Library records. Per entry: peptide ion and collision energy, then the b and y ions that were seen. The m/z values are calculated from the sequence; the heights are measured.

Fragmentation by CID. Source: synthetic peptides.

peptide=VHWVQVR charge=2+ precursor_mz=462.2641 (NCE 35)
237.135;480 <b2>
274.187;10 <y2>
402.246;50 <y3>
412.730;460 <y6²⁺>
423.214;140 <b3>
501.314;200 <y4>
522.282;20 <b4>
687.394;999 <y5>
749.409;20 <b6>

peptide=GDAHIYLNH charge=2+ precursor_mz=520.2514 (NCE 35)
156.077;60 <y1>
244.093;20 <b3>
270.120;70 <y2>
381.152;160 <b4>
383.204;60 <y3>
398.709;260 <y6²⁺>
434.227;999 <y7²⁺>
491.741;20 <y8²⁺>
494.236;290 <b5>
546.267;320 <y4>
657.299;70 <b6>
659.351;240 <y5>
770.383;60 <b7>
796.410;30 <y6>
867.447;20 <y7>
884.426;180 <b8>

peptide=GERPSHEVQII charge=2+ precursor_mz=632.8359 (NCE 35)
245.186;20 <y2>
343.172;30 <b3>
373.245;20 <y3>
397.183;30 <b7²⁺>
446.717;90 <b8²⁺>
510.746;999 <b9²⁺>
539.804;20 <y9²⁺>
567.289;999 <b10²⁺>
664.316;40 <b6>
793.359;60 <b7>
892.427;140 <b8>
922.499;20 <y8>
1020.486;50 <b9>

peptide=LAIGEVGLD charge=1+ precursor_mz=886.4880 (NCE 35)
355.234;50 <b4>
403.219;80 <y4>
484.277;160 <b5>
532.261;20 <y5>
583.345;460 <b6>
589.283;80 <y6>
640.366;609 <b7>
702.367;420 <y7>
753.451;999 <b8>
773.404;20 <y8>

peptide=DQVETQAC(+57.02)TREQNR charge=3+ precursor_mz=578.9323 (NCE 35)
209.114;20 <y3²⁺>
244.093;260 <b2>
343.161;110 <b3>
402.210;20 <y6²⁺>
472.204;40 <b4>
482.225;50 <y7²⁺>
517.743;90 <y8²⁺>
546.263;20 <y4>
632.297;270 <y10²⁺>
696.818;769 <y11²⁺>
701.310;10 <b6>
746.352;999 <y12²⁺>

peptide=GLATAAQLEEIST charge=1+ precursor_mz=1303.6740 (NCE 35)
578.267;10 <y5>
613.330;30 <b7>
691.351;20 <y6>
726.414;70 <b8>
819.409;20 <y7>
855.457;100 <b9>
890.447;10 <y8>
984.500;320 <b10>
1062.531;60 <y10>
1097.584;999 <b11>
1184.616;340 <b12>

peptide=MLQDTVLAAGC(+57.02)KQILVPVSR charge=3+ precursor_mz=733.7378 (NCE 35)
229.640;10 <y4²⁺>
245.132;60 <b2>
373.190;40 <b3>
392.258;20 <y7²⁺>
456.287;20 <y8²⁺>
458.272;649 <y4>
488.217;60 <b4>
520.335;20 <y9²⁺>
557.341;440 <y5>
589.265;50 <b5>
600.350;40 <y10²⁺>
628.861;110 <y11²⁺>
644.823;30 <b12²⁺>
664.379;180 <y12²⁺>
670.425;859 <y6>
688.333;70 <b6>
699.898;170 <y13²⁺>
708.852;310 <b13²⁺>
756.440;480 <y14²⁺>
765.394;619 <b14²⁺>
783.509;230 <y7>
801.417;70 <b7>
805.974;200 <y15²⁺>
821.936;440 <b15²⁺>
856.498;180 <y16²⁺>
871.471;400 <b16²⁺>
872.455;170 <b8>
911.567;70 <y8>
914.011;500 <y17²⁺>
919.997;10 <b17²⁺>
943.492;110 <b9>
969.531;180 <b18²⁺>
978.041;999 <y18²⁺>
1000.513;30 <b10>
1034.583;140 <y19²⁺>
1160.544;30 <b11>
1288.639;40 <b12>
1416.697;30 <b13>
1529.781;10 <b14>

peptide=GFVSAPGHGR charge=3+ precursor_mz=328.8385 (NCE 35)
175.119;20 <y1>
205.097;150 <b2>
262.140;130 <y5²⁺>
297.659;60 <y6²⁺>
304.166;90 <b3>
341.175;270 <y7²⁺>
369.199;20 <y3>
390.709;10 <y8²⁺>
391.198;999 <b4>
523.274;20 <y5>

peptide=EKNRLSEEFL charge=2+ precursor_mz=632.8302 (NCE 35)
258.145;21 <b2>
279.170;255 <y2>
372.188;32 <b3>
408.213;32 <y3>
429.227;42 <b7²⁺>
493.749;244 <b8²⁺>
528.289;74 <b4>
537.255;21 <y4>
567.283;999 <b9²⁺>
568.309;181 <y9²⁺>
624.288;414 <y5>
641.373;64 <b5>
728.405;42 <b6>
857.448;244 <b7>
893.473;42 <y7>
986.490;351 <b8>
1007.516;149 <y8>
1133.559;32 <b9>
1135.611;21 <y9>

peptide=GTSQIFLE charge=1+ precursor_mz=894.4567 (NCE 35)
261.145;20 <y2>
374.167;40 <b4>
408.213;20 <y3>
487.251;170 <b5>
521.297;60 <y4>
634.320;360 <b6>
649.356;50 <y5>
736.388;50 <y6>
747.404;999 <b7>

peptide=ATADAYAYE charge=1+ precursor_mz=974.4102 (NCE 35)
311.124;20 <y2>
359.156;20 <b4>
430.193;31 <b5>
545.224;102 <y4>
593.257;245 <b6>
616.261;41 <y5>
664.294;459 <b7>
731.288;20 <y6>
802.325;82 <y7>
827.357;999 <b8>

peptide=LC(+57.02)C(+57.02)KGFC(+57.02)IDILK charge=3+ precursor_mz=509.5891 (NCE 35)
147.113;10 <y1>
260.197;40 <y2>
274.122;180 <b2>
373.281;130 <y3>
381.215;50 <y6²⁺>
383.672;40 <b6²⁺>
434.153;60 <b3>
463.688;70 <b7²⁺>
483.260;30 <y8²⁺>
488.308;110 <y4>
547.307;70 <y9²⁺>
562.248;10 <b4>
577.743;180 <b9²⁺>
601.392;150 <y5>
619.269;60 <b5>
627.323;999 <y10²⁺>
634.285;90 <b10²⁺>
690.827;30 <b11²⁺>
707.338;889 <y11²⁺>
761.423;100 <y6>
766.337;40 <b6>
908.491;10 <y7>
926.368;10 <b7>
965.512;40 <y8>